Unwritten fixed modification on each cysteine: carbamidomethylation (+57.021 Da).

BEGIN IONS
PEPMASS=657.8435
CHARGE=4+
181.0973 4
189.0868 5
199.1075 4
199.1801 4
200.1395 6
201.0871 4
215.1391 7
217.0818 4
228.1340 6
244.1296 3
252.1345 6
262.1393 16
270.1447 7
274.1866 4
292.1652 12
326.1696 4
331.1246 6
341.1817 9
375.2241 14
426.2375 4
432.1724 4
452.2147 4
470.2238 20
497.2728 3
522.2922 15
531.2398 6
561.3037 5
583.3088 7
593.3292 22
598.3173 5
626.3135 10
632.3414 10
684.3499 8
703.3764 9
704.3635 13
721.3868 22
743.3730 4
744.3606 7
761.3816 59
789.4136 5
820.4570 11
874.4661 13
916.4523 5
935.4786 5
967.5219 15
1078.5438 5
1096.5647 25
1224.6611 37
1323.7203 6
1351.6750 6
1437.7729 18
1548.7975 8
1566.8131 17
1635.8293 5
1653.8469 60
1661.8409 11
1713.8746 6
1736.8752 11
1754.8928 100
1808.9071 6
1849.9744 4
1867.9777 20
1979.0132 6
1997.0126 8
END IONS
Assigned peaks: PT-H2O internal 181.0973, TS internal 189.0868, PT internal 199.1075, VQ-CO internal 200.1395, AE internal 201.0871, IT internal 215.1391, SE internal 217.0818, VQ internal 228.1340, y2-H2O 244.1296, PTA-H2O internal 252.1345, y2 262.1393, PTA internal 270.1447, b2 292.1652, SEN internal 331.1246, PTAA internal 341.1817, y3 375.2241, TSEN internal 432.1724, PTAAE internal 470.2238, y4 522.2922, b5 561.3037, PTAAEI internal 583.3088, y5 593.3292, b6 632.3414, y6-H2O 703.3764, y6-NH3 704.3635, y6 721.3868, b7-H2O 743.3730, b7-NH3 744.3606, b7 761.3816, y7 820.4570, b8 874.4661, y8 967.5219, y9 1096.5647, y10 1224.6611, y11 1323.7203, y12 1437.7729, y13-H2O 1548.7975, y13 1566.8131, y14-H2O 1635.8293, y14 1653.8469, b15 1661.8409, y15-H2O 1736.8752, y15 1754.8928, b16 1808.9071, y16-H2O 1849.9744, y16 1867.9777, y17-H2O 1979.0132, y17 1997.0126
Candidate: YKPTAAEITSENVKEFVQAFLDK
ID confidence: 99%
Mods: none | Precursor error: -1.3 ppm | Bond coverage: 18 of 22 | Protein match: Protein disulfide-isomerase (NEMVEDRAFT_v1g118540, A7SHH5) | Residues: 324-346 | Observed mass: 2627.345 Da | Residues the ladder does not order: Y1-K2, P3-A5, D22-K23

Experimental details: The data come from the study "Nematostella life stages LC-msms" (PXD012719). The sample was taken from Nematostella vectensis. Digestion enzyme: trypsin. Instrument | Q Exactive. Peaks come from MaxQuant's processed lists, in which most multiply charged fragments are given as 1+.